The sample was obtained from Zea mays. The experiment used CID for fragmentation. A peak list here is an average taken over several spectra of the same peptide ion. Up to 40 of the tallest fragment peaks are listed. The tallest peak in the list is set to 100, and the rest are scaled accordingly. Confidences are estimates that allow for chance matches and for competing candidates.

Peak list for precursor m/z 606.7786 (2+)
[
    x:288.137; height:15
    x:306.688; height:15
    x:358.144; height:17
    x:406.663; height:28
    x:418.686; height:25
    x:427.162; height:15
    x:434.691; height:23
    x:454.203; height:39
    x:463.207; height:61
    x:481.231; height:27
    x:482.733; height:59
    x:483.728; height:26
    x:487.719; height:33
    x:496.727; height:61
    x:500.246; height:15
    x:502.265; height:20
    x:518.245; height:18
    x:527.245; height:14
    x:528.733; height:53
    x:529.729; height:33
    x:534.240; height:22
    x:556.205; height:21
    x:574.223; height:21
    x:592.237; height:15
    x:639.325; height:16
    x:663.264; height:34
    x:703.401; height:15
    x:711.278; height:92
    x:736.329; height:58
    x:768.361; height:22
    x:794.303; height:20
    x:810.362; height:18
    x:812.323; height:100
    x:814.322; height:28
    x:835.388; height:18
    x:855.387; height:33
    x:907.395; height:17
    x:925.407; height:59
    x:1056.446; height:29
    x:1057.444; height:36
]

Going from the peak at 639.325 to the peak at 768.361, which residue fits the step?
Peak-to-peak difference 129.036; matches glutamate (E), residue mass 129.043.

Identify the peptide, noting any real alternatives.
GVMLTHESHAM (prob. 99%)

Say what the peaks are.
mz,ion
288.137,b3
358.144,y3
406.663,y7²⁺
427.162,y4-H2O
454.203,y8-H2O²⁺
463.207,y8²⁺
481.231,internal LTHE
487.719,b9-H2O²⁺
496.727,b9²⁺
502.265,b5
528.733,y9²⁺
556.205,y5-H2O
574.223,y5
639.325,b6
711.278,y6
768.361,b7
794.303,y7-H2O
812.323,y7
855.387,b8
907.395,y8-H2O
925.407,y8
1056.446,y9
1057.444,y9+i